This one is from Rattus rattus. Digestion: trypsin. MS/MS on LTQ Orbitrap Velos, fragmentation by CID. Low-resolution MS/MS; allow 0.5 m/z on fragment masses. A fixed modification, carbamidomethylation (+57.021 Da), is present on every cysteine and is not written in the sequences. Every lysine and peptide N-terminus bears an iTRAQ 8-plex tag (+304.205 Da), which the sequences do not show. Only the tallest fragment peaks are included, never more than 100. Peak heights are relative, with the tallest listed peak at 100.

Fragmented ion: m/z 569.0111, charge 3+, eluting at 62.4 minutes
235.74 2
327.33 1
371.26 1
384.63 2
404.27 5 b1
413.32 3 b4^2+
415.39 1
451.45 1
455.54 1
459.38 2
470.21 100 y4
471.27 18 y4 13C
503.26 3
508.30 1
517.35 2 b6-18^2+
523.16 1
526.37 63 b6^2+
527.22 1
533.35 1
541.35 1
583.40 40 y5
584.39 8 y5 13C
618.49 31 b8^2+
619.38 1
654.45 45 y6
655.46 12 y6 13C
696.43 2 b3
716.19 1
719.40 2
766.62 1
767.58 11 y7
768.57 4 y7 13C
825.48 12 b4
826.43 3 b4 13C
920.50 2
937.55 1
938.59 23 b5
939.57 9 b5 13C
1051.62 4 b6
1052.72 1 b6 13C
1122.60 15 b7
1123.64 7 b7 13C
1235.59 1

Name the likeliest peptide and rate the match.
#1 VYEELLAIPVVR, probability 0.99

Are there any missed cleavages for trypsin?
There are none.

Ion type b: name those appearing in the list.
b1, b3, b4, b5, b6, b7 and b8.

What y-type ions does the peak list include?
y4, y5, y6 and y7.